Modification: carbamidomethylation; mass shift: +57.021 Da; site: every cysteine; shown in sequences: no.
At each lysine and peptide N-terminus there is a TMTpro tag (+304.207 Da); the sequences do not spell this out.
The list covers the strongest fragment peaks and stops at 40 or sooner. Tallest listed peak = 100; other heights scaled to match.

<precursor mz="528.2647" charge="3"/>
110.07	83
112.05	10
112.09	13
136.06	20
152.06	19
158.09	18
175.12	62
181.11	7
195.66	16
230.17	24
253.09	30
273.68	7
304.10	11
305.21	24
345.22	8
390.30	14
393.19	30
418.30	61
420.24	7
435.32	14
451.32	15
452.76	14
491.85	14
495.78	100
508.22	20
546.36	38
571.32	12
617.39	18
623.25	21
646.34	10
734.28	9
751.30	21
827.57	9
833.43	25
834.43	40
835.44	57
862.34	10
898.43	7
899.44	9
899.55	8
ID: IQASQQDDSMR
Assignment confidence: 0.99
Intensity explained: 39%
Taxon: Homo sapiens
Precursor neutral mass: 1581.772 Da
Stretches of unproven order: S4-Q5, S9-M10
Ion assignments:
| m/z | ion |
|---|---|
| 112.09 | Imm-R-17 |
| 158.09 | y1-17 |
| 175.12 | y1 |
| 305.21 | cleaved tag |
| 390.30 | a1 |
| 393.19 | y3 |
| 418.30 | b1 |
| 508.22 | y4 |
| 546.36 | b2 |
| 617.39 | b3 |
| 623.25 | y5 |
| 734.28 | y6-17 |
| 751.30 | y6 |
| 862.34 | y7-17 |

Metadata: The sample analysed here came from Homo sapiens. The digestion used trypsin. Fragmentation was carried out by HCD, with Orbitrap Exploris 480 as the instrument.